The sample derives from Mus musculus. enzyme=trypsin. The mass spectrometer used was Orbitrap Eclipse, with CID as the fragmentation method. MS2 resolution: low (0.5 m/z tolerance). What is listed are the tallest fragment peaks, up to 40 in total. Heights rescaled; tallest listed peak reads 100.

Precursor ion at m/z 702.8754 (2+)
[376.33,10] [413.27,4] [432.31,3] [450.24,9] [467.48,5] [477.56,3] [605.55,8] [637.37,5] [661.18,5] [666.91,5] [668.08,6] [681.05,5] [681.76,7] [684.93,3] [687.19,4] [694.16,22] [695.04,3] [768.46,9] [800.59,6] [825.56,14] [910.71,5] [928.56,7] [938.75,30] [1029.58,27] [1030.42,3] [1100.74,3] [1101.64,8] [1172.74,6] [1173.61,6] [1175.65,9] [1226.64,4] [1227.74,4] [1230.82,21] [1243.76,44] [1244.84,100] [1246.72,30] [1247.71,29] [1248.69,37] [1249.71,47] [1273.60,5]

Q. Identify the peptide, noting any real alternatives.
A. (tmtpro)-ATQYGIYER
Conf.: 99%

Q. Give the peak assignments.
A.
938.75	b6
1029.58	y8
694.16	parent-H2O^2
1230.82	b8
825.56	b5
376.33	b1
768.46	b4
450.24	y3-NH3
1101.64	b7
605.55	b3
928.56	y7
800.59	y6
637.37	y5
467.48	y3
1030.42	y8 13C
477.56	b2